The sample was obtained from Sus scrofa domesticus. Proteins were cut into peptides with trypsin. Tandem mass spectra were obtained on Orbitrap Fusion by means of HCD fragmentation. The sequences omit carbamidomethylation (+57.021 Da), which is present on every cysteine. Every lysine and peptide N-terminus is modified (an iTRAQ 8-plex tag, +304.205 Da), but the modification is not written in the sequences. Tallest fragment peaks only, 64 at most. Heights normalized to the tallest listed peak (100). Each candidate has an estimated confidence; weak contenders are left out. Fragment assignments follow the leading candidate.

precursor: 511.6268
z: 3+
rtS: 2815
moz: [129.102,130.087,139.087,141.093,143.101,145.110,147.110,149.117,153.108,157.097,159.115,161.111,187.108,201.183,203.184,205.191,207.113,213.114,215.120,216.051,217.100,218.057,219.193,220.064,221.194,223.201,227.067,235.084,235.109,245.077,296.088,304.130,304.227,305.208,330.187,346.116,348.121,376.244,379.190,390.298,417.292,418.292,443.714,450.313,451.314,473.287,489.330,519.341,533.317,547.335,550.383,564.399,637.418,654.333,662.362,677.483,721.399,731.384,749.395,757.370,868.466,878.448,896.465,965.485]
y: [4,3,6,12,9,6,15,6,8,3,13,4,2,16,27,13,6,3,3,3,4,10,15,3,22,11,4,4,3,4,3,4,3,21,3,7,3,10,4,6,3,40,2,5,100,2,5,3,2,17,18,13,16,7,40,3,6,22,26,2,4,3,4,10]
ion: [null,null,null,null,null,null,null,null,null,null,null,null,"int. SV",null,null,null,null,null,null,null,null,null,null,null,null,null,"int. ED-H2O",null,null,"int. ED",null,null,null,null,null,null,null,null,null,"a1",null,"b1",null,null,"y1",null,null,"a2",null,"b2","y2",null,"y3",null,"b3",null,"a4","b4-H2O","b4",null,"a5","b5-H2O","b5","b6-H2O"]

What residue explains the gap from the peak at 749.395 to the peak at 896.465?
The observed gap, 147.070, agrees with the residue mass of phenylalanine (F), 147.068.

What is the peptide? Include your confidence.
IEDSFSVK [secure, 99%]

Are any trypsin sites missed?
The peptide contains none.